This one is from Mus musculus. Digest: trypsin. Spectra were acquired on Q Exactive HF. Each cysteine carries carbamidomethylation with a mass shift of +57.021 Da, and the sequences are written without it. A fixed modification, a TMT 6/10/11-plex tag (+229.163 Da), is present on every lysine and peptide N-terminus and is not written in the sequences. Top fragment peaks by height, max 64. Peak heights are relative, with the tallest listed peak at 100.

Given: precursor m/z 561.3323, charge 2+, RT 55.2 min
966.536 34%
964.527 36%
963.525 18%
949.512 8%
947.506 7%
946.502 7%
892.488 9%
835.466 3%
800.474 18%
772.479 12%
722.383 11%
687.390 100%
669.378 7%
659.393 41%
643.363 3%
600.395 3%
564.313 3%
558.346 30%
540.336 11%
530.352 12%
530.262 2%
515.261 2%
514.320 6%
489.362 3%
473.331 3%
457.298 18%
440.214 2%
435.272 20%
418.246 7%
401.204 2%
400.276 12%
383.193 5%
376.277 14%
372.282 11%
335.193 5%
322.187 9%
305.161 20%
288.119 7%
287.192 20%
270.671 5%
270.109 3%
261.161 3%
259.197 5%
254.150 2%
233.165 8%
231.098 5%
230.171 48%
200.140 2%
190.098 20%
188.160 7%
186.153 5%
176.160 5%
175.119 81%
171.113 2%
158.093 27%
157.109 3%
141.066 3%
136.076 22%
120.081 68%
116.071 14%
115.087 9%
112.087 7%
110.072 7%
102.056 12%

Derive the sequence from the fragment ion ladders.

Precursor (2+) at m/z 561.3323: neutral mass 1120.650 Da.

Reading from the C-terminal end, the y series starts at water plus a proton (19.018):
y1 175.119: +156.101 = R
y2 322.187: +147.068 = F
y3 435.272: +113.085 = L/I
y4 564.313: +129.041 = E
y6 722.383: +158.070 = a gap that fits A + S, or G + T (order open)
y7 835.466: +113.083 = L/I
Subtract the last y ion from the whole peptide (MH+): 286.19 = G with the terminal +229.16

b ions, from the N-terminus, starting at a proton (1.007):
b1 287.192: +286.185 = G with the terminal +229.16
b2 400.276: +113.084 = L/I
b3 457.298: +57.022 = G
b4 558.346: +101.048 = T
b5 687.390: +129.044 = E
b6 800.474: +113.084 = L/I
Difference between MH+ less water and the last b ion: 303.17 = a gap that fits F + R (order open)

GLGTELFR is the matched peptide, and its calculated mass is 1120.644 Da. Telling L from I takes more than these masses.

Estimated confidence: 99%
Peak assignments: 102.056 (E immonium), 112.087 (R-NH3 immonium), 120.081 (F immonium), 157.109 (y(1)-H2O), 158.093 (y(1)-NH3), 171.113 (int(LG)), 175.119 (y(1)), 230.171 (tag ion), 231.098 (int(TE)), 233.165 (int(LF-CO)), 259.197 (a(1)), 261.161 (int(LF)), 270.109 (int(GTE-H2O)), 287.192 (b(1)), 288.119 (int(GTE)), 305.161 (y(2)-NH3), 322.187 (y(2)), 372.282 (a(2)), 400.276 (b(2)), 401.204 (int(LGTE)), 418.246 (y(3)-NH3), 435.272 (y(3)), 457.298 (b(3)), 530.352 (a(4)), 540.336 (b(4)-H2O), 558.346 (b(4)), 564.313 (y(4)), 659.393 (a(5)), 669.378 (b(5)-H2O), 687.390 (b(5)), 722.383 (y(6)), 772.479 (a(6)), 800.474 (b(6)), 835.466 (y(7))